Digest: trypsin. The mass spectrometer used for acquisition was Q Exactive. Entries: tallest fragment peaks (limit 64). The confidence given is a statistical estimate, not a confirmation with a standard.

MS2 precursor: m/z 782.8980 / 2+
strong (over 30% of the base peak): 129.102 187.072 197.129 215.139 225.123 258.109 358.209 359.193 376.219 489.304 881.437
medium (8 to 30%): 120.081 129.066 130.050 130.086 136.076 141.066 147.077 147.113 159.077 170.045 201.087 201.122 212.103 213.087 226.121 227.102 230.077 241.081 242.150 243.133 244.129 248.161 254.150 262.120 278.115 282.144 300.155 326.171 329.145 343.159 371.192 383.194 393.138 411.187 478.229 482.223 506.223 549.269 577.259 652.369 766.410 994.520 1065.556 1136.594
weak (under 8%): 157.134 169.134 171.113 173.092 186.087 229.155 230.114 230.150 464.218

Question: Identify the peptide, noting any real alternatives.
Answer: ELGEAALDNYIQTK
ID confidence: 99%

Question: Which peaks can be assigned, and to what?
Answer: 129.102 is y1-18, 130.086 is y1-17, 136.076 is immonium Y, 147.113 is y1, 159.077 is int GE-28, 171.113 is int LG, 173.092 is int EA-28, 187.072 is int GE, 201.087 is int EA, 212.103 is int QT-18, 215.139 is a2, 225.123 is b2-18, 230.077 is int DN, 230.114 is int QT, 230.150 is y2-18, 242.150 is int IQ, 243.133 is b2, 248.161 is y2, 258.109 is int GEA, 278.115 is int NY, 282.144 is b3-18, 300.155 is b3, 329.145 is int GEAA, 343.159 is int LDN, 358.209 is y3-18, 359.193 is y3-17, 371.192 is int LGEA, 376.219 is y3, 393.138 is int DNY, 411.187 is b4-18, 482.223 is b5-18, 489.304 is y4, 506.223 is int LDNY, 652.369 is y5, 766.410 is y6, 881.437 is y7, 994.520 is y8, 1065.556 is y9, 1136.594 is y10